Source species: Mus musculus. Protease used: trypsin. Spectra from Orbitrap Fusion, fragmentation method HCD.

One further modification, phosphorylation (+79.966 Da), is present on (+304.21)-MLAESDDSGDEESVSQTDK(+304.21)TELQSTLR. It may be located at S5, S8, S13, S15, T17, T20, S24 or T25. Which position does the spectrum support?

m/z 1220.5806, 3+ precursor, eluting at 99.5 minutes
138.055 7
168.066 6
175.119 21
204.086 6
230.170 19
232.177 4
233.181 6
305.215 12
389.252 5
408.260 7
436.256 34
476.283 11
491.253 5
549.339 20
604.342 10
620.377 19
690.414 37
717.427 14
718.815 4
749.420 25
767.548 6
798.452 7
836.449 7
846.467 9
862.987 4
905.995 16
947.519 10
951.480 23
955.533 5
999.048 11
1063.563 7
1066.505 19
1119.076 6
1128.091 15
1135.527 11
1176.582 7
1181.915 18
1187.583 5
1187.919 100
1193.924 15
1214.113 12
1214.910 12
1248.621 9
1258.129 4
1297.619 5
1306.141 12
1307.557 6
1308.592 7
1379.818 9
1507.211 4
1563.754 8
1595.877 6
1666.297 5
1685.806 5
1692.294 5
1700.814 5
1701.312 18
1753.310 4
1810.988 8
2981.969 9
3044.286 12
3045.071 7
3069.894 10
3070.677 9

S8 accounts for b5 at 836.449, b6 at 951.480 and b7 at 1066.505, which S5 cannot do. y15^2 at 999.048, y17^2 at 1128.091 and y19^2 at 1214.113: consistent with S8, not with S13. Looking at y13^2 at 905.995, y17^2 at 1128.091 and y19^2 at 1214.113, the match is with S8, not with S15. The modification is located at S8, i.e. (+304.21)-MLAESDDS(+79.97)GDEESVSQTDK(+304.21)TELQSTLR.

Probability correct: 0.99
Identified fragments:
mz,ion
175.119,y1
305.215,whole tag
389.252,y3
408.260,a1
436.256,b1
476.283,y4
549.339,b2
604.342,y5
620.377,b3
690.414,y9^2
717.427,y6
749.420,b4
798.452,y11^2
836.449,b5
846.467,y7
905.995,y13^2
947.519,y8
951.480,b6
955.533,y14^2
999.048,y15^2
1063.563,y16^2
1066.505,b7
1119.076,y17-18^2
1128.091,y17^2
1135.527,b8-98
1187.919,parent-98^3
1214.113,y19^2
1214.910,parent-17^3
1248.621,y20-98^2
1297.619,y20^2
1306.141,y21-98^2
1379.818,y9
1507.211,y25-98^2
1563.754,y26-98^2
1810.988,y13